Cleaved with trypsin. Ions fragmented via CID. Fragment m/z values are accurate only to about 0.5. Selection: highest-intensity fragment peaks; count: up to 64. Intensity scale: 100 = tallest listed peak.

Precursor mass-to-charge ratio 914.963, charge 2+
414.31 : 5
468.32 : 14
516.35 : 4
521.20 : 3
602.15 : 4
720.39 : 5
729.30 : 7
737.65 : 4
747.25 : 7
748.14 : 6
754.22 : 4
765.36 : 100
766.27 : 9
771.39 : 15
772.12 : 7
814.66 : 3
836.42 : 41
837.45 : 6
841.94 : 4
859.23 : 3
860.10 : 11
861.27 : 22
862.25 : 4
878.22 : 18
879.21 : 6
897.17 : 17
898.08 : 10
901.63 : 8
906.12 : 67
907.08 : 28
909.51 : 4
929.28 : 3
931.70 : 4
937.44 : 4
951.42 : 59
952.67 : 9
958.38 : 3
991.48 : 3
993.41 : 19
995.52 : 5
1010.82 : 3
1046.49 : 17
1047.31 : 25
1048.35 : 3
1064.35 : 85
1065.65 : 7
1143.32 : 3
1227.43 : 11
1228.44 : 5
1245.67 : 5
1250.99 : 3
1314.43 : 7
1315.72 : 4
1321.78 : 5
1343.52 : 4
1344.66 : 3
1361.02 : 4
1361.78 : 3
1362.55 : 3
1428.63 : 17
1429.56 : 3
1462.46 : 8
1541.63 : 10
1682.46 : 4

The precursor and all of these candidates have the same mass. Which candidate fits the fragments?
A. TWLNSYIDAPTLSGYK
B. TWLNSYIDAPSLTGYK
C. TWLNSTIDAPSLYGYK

TWLNSYIDAPSLTGYK, option B.

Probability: 99%
Annotation:
- y4, 468.32
- y8, 836.42
- y9, 951.42
- y11, 1227.43
- y12, 1314.43
- y13, 1428.63
- y14, 1541.63
- y14++, 771.39
- b5, 602.15
- b7, 878.22
- b8, 993.41
- b13, 1462.46
- b7-H2O, 860.10
- b7-NH3, 861.27
- b10-H2O, 1143.32
- b12-H2O, 1343.52
- y7 or b6, 765.36
- b9-H2O or y10-H2O, 1046.49
- b9-NH3 or y10-NH3, 1047.31
- y10 or b9, 1064.35
- precursor-H2O++, 906.12
- y8 iso1, 837.45
- b7-NH3 iso1, 862.25
- b7 iso1, 879.21
- y11 iso1, 1228.44
- y13 iso1, 1429.56